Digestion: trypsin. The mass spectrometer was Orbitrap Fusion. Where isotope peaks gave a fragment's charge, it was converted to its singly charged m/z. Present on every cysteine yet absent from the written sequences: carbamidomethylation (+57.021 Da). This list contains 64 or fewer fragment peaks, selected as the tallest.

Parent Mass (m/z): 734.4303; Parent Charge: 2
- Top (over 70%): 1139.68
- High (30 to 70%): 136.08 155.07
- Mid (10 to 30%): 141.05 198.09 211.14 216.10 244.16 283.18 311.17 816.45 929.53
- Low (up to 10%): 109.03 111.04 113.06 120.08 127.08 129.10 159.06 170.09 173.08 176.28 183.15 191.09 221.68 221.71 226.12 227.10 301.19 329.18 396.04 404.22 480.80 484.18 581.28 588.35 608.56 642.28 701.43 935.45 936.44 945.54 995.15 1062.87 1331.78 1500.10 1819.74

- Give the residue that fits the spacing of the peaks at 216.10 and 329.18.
  The distance between the peaks is 113.08, which fits the residue mass of leucine or isoleucine (L/I), 113.08.

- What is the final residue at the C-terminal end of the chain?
  It is arginine (R).

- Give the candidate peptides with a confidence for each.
  GGTIPILDLALATGR
ID confidence: confident

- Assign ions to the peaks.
  b3-H2O+ = 198.09, b3+ = 216.10, a4+ = 301.19, b4-H2O+ = 311.17, b4+ = 329.18, y4+ = 404.22, y6+ = 588.35, y7+ = 701.43, y8+ = 816.45, y9+ = 929.53, y11+ = 1139.68

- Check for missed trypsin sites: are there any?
  Missed sites: 0.